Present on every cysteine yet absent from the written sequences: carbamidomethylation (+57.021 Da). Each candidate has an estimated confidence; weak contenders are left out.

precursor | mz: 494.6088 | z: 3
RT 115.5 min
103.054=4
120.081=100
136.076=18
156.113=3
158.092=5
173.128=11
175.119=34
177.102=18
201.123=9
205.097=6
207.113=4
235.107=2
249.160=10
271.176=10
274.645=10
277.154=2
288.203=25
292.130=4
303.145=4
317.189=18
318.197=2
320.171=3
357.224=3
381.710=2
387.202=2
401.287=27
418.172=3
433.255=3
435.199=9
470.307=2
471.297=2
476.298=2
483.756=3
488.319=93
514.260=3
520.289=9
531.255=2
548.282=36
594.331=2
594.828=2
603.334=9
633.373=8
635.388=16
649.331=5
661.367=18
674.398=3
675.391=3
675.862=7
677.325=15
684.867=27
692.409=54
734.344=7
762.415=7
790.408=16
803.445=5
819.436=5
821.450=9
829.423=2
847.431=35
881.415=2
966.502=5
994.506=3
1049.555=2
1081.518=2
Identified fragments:
175.119 → y1
288.203 → y2
401.287 → y3
488.319 → y4
635.388 → y5
318.197 → y5++
692.409 → y6
821.450 → y7
1049.555 → y9
603.334 → y10++
684.867 → y11++
277.154 → b2
433.255 → b3
548.282 → b4
274.645 → b4++
661.367 → b5
790.408 → b6
847.431 → b7
994.506 → b8
158.092 → y1-NH3
271.176 → y2-NH3
470.307 → y4-H2O
471.297 → y4-NH3
674.398 → y6-H2O
803.445 → y7-H2O
594.331 → y10-H2O++
594.828 → y10-NH3++
675.862 → y11-H2O++
531.255 → b4-NH3
829.423 → b7-H2O
249.160 → a2
520.289 → a4
633.373 → a5
762.415 → a6
819.436 → a7
966.502 → a8
173.128 → int SL-CO
177.102 → int GF-CO
201.123 → int SL
205.097 → int GF
207.113 → int FS-CO
235.107 → int FS
292.130 → int GFS
320.171 → int YR
435.199 → int YRD
514.260 → int RDIE
120.081 → immonium F
136.076 → immonium Y
First choice: IYRDIEGFSLLR
Match confidence: 99%
Bonds covered: 11 of 11
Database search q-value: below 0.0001
Measured neutral mass: 1480.805 Da
Stretches of unproven order: none

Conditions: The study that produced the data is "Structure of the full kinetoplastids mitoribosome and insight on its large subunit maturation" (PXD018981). Species listed for the study: Leishmania tarentolae and Trypanosoma cruzi cruzi. Proteins precipitated in cold ammonium acetate/methanol, digested with trypsin, analysed by nanoLC-MS/MS on a Q Exactive Plus with EASY-nanoLC 1000, label-free. Proteins were cut into peptides with trypsin. Note that fragmentation was by HCD.